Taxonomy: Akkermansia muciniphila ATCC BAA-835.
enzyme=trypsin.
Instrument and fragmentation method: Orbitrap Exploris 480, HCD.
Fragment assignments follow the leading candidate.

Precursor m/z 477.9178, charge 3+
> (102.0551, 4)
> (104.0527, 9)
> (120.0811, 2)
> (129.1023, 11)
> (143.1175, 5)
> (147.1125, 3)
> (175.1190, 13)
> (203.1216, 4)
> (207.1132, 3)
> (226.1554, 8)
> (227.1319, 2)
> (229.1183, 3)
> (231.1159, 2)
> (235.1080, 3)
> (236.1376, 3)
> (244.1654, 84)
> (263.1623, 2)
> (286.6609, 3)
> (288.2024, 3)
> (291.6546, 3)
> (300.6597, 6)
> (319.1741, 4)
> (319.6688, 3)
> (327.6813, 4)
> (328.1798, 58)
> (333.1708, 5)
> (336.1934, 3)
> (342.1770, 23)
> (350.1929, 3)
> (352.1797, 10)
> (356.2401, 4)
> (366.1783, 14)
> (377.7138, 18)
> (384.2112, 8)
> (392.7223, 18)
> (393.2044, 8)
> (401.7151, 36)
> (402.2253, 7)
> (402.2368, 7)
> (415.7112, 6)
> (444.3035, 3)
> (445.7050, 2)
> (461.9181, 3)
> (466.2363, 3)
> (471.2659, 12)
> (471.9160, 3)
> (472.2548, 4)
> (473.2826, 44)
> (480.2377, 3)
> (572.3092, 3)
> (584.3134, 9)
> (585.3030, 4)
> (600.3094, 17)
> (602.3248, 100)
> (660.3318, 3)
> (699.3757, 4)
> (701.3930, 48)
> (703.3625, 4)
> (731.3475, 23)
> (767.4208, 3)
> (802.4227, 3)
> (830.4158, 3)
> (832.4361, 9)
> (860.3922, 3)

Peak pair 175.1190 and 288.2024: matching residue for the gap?
The gap is 113.0834, which matches leucine or isoleucine (L/I), residue mass 113.0841.

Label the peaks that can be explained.
175.1190 -> y1; 288.2024 -> y2; 473.2826 -> y4; 602.3248 -> y5; 701.3930 -> y6; 832.4361 -> y7; 356.2401 -> b3; 471.2659 -> b4; 236.1376 -> b4++; 600.3094 -> b5; 300.6597 -> b5++; 731.3475 -> b6; 366.1783 -> b6++; 830.4158 -> b7; 415.7112 -> b7++; 480.2377 -> b8++; 584.3134 -> y5-H2O; 585.3030 -> y5-NH3; 227.1319 -> b4-H2O++; 291.6546 -> b5-H2O++; 802.4227 -> a7; 471.9160 -> parent-H2O+++; 203.1216 -> MV-CO internal; 229.1183 -> VE internal; 231.1159 -> MV internal; 102.0551 -> E immonium; 104.0527 -> M immonium; 472.2548 -> parent-H2O+++ M+1

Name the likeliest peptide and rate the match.
1) RAKDEMVEANLR (0.99)

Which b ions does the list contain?
b3, b4, b5, b6, b7 and b8.

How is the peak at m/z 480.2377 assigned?
Identity of m/z 480.2377: b8++ - the first 8 residues (RAKDEMVE), charge 2+.

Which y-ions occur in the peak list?
y1, y2, y4, y5, y6 and y7.